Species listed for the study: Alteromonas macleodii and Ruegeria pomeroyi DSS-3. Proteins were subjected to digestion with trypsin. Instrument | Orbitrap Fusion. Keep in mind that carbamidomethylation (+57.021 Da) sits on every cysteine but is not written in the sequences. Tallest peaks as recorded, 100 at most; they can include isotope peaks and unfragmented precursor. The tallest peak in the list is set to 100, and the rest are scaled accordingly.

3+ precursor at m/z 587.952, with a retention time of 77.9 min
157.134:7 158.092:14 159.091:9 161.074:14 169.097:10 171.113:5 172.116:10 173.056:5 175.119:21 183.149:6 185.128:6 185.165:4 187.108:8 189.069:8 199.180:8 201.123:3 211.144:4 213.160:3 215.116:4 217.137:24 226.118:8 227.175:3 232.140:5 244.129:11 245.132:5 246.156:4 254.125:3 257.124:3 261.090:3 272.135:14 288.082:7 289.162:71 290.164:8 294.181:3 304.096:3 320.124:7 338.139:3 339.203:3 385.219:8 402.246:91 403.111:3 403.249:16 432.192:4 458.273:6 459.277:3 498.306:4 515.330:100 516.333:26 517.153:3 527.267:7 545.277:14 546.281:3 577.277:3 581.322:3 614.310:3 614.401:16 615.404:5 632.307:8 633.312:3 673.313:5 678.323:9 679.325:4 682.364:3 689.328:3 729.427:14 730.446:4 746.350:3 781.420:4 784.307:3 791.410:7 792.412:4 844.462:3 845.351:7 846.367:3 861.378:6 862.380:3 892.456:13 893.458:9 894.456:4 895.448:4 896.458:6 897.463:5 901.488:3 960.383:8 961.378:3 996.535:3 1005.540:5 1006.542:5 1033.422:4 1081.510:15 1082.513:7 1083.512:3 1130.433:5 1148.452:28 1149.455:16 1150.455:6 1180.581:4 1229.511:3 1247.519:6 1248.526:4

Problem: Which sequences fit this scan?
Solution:
#1 GMDKLSGGDGDDVLLGGR (99%)

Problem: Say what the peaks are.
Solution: [(175.119, "y1"), (232.140, "y2"), (289.162, "y3"), (402.246, "y4"), (515.330, "y5"), (614.401, "y6"), (729.427, "y7"), (189.069, "b2"), (304.096, "b3"), (432.192, "b4"), (545.277, "b5"), (632.307, "b6"), (689.328, "b7"), (746.350, "b8"), (861.378, "b9"), (1033.422, "b11"), (1148.452, "b12"), (1247.519, "b13"), (158.092, "y1-NH3"), (215.116, "y2-NH3"), (272.135, "y3-NH3"), (385.219, "y4-NH3"), (498.306, "y5-NH3"), (527.267, "b5-H2O"), (1130.433, "b12-H2O"), (1229.511, "b13-H2O"), (161.074, "a2"), (171.113, "LG internal"), (173.056, "GD internal"), (185.165, "VL-CO internal"), (199.180, "LL-CO internal"), (201.123, "LS internal"), (213.160, "VL internal"), (227.175, "LL internal"), (244.129, "DK internal"), (288.082, "DGD internal"), (403.111, "DGDD internal"), (245.132, "DK internal isotope"), (290.164, "y3 isotope"), (403.249, "y4 isotope"), (516.333, "y5 isotope"), (546.281, "b5 isotope"), (615.404, "y6 isotope"), (633.312, "b6 isotope"), (862.380, "b9 isotope"), (1149.455, "b12 isotope"), (1150.455, "b12 2nd isotope"), (1248.526, "b13 isotope")]

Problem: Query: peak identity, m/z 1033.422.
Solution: The signal at m/z 1033.422 is annotated b11: the first 11 residues (GMDKLSGGDGD), charge 1+.